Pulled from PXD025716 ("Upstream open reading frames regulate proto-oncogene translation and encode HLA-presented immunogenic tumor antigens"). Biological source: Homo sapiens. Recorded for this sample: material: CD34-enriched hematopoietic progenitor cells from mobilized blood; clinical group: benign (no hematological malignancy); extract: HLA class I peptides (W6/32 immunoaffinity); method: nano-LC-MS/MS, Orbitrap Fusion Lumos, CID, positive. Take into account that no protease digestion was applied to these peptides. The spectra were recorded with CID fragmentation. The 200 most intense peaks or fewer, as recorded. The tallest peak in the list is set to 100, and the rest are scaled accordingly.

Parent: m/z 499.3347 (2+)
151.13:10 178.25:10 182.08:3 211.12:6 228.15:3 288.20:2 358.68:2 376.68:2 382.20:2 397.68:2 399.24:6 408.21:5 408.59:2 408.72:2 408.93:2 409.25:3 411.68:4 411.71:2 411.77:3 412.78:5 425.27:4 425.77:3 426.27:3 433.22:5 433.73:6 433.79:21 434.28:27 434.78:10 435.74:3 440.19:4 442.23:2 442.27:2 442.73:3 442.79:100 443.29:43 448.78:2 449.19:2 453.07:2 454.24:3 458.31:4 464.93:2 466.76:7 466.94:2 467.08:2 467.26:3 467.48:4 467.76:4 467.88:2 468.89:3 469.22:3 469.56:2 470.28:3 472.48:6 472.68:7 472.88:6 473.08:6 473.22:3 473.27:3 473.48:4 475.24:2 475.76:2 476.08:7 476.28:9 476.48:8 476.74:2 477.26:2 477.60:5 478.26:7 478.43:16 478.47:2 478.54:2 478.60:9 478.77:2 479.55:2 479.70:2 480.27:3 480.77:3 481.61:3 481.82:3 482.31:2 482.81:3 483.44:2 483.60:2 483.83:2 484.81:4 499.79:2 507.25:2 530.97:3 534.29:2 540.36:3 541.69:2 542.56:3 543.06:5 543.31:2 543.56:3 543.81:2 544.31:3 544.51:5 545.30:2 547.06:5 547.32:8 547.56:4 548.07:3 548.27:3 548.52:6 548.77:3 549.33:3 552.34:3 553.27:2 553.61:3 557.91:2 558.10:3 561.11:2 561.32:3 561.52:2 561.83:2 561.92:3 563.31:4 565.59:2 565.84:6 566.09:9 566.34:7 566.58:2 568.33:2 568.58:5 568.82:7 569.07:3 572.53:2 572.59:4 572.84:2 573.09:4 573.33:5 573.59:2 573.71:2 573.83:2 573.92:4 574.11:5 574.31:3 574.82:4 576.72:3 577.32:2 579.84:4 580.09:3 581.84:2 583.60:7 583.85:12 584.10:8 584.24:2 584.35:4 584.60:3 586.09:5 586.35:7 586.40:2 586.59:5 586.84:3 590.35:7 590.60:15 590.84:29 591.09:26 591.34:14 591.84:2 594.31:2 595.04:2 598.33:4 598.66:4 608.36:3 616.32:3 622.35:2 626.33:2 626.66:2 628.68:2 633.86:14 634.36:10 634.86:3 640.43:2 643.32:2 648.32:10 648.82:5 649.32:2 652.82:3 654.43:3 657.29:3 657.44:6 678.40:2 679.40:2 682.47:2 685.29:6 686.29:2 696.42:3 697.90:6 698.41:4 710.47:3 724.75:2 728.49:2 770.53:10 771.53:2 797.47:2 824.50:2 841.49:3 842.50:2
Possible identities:
- ARIAKGLRL	0.90
Modified residues: none
Error: -0.8 ppm
Cleavages seen: 6 of 8
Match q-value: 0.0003
Peak identities:
b(2)-NH3	211.12
b(2)	228.15
y(2)	288.20
b(8)-NH3++	425.27
b(8)++	433.79
y(4)	458.31
b(5)	540.36
y(5)	586.40
y(6)	657.44
a(7)	682.47
b(7)	710.47
y(7)	770.53
y(7) isotope	771.53